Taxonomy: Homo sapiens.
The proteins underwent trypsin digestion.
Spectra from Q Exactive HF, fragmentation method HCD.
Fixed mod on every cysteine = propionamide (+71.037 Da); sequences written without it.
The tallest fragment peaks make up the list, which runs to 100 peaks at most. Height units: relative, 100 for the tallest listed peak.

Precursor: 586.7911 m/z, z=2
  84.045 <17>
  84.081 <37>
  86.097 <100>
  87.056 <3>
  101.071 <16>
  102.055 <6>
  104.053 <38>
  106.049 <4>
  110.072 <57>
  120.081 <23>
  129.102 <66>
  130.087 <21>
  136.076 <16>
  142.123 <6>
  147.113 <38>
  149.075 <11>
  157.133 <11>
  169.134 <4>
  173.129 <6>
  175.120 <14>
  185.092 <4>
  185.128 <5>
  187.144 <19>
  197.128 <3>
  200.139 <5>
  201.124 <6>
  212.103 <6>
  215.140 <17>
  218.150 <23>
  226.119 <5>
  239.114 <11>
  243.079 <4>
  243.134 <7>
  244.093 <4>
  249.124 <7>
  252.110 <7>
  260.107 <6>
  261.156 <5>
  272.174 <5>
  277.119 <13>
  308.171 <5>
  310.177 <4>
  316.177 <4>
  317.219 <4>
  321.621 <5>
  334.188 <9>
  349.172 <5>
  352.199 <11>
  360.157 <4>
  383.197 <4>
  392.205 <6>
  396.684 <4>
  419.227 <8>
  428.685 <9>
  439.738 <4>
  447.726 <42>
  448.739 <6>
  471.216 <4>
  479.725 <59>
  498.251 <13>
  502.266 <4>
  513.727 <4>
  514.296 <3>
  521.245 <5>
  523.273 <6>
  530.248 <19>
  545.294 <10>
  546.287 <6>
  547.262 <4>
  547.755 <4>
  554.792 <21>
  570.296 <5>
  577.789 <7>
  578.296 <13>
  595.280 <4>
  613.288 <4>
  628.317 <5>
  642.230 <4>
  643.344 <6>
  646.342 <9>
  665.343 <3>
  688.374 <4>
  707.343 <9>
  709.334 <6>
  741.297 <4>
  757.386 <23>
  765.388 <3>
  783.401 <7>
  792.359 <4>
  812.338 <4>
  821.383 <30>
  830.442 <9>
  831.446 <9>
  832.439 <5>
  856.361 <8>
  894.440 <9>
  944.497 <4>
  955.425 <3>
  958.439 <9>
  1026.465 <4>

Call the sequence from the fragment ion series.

Precursor (2+) at m/z 586.7911: neutral mass 1171.568 Da.

Series: y; read from: C-terminus; start: water plus a proton (19.018):
y1 147.113: +128.095 = K
y2 218.150: +71.037 = A
y3 317.219: +99.069 = V
y5 578.296: +261.077 = a gap that may be C(+71.04) + S, or M(+15.99) + N (this step gives no order)
y6 707.343: +129.047 = E
y7 821.383: +114.040 = N
y8 958.439: +137.056 = H
The gap from the last y ion to the whole peptide (MH+) is 214.14, which corresponds to a gap that may be L/I + T (this step gives no order)

b ladder (N-terminus first), start = proton (1.007):
b2 215.140: +214.133 = a gap that may be L/I + T (this step gives no order)
b3 352.199: +137.059 = H
b5 595.280: +243.081 = a gap that may be D + Q, or E + N, or G + W (this step gives no order)
b6 709.334: +114.054 = N
b7 856.361: +147.027 = M(+15.99)
b8 955.425: +99.064 = V
b9 1026.465: +71.040 = A
MH+ - H2O - last b ion: 128.10 = K

That gives {214.133}HNENM(+15.99)VAK; these steps do not settle the rest.

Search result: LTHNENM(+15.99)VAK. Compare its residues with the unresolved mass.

214.133: LT, 214.132 by calculation
The peptide's calculated mass is 1171.566 Da.

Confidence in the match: 99%
Identified fragments:
ion	m/z
imm(E-H2O)	84.045
imm(K-NH3)	84.081
imm(L/I)	86.097
imm(N)	87.056
imm(E)	102.055
imm(M)	104.053
imm(H)	110.072
y1-H2O	129.102
y1-NH3	130.087
y1	147.113
a2	187.144
b2-H2O	197.128
y2-H2O	200.139
y2-NH3	201.124
b2	215.140
y2	218.150
int TH	239.114
int NE	244.093
int HN	252.110
y3	317.219
b3-H2O	334.188
b3	352.199
b7 2+	428.685
y8-CH4SO 2+	447.726
y8-NH3 2+	471.216
y8 2+	479.725
y9-CH4SO 2+	498.251
y5-CH4SO	514.296
y9-H2O 2+	521.245
y9 2+	530.248
p-CH4SO 2+	554.792
p-H2O 2+	577.789
y5	578.296
b5	595.280
y6-CH4SO	643.344
y6	707.343
b6	709.334
y7-CH4SO	757.386
b7-CH4SO	792.359
y7	821.383
b7	856.361
y8-CH4SO	894.440
b8	955.425
y8	958.439
b9	1026.465